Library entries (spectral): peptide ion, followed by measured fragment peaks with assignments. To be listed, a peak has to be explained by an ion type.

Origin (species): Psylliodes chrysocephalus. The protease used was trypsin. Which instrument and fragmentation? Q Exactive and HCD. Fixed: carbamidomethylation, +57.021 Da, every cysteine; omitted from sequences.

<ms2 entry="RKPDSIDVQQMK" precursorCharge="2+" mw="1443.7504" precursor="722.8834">
<mz_values>101.0710 129.1020 147.1128 278.1536 389.1896 497.2856 520.2836 584.3130 633.3416 649.8251 714.3699 812.4266 911.5099 948.4738 1039.5482 1167.6100</mz_values>
<intensity_values>0.17 0.44 0.27 0.58 0.18 0.68 0.20 0.58 0.48 0.18 1.00 0.83 0.14 0.20 0.51 0.24</intensity_values>
<label>"imm. Q" "y(1)-H2O" "y(1)" "y(2)" "y(3)-NH3" "b(4)" "b(9)²⁺" "b(5)" "y(5)" "b(11)²⁺" "prec-NH3²⁺" "b(7)" "b(8)" "y(8)" "b(9)" "b(10)"</label>
</ms2>
Posterior probability: 0.99

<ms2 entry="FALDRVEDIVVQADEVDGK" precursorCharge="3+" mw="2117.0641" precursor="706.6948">
<mz_values>191.1180 204.1341 219.1128 228.1343 245.0755 319.1609 418.2287 422.1946 431.2008 473.7347 480.7356 530.2786 547.2708 662.2993 733.3352 843.3831 844.3654 861.3947 946.4626 950.4870 960.4630 1059.5450 1130.6228 1158.6154 1257.6818</mz_values>
<intensity_values>0.12 0.23 0.11 0.20 0.07 0.30 0.16 0.15 0.06 0.29 0.06 0.14 0.15 0.32 0.70 0.12 0.39 0.48 1.00 0.14 0.55 0.97 0.09 0.70 0.15</intensity_values>
<label>"a(2)" "y(2)" "b(2)" "internal VQ" "internal ED" "y(3)" "y(4)" "y(8)-H2O²⁺" "y(8)²⁺" "b(8)²⁺" "y(9)²⁺" "b(9)²⁺" "y(5)" "y(6)" "y(7)" "y(8)-H2O" "y(8)-NH3" "y(8)" "b(8)" "y(17)²⁺" "y(9)" "b(9)" "a(10)" "b(10)" "b(11)"</label>
</ms2>
Posterior probability: 0.99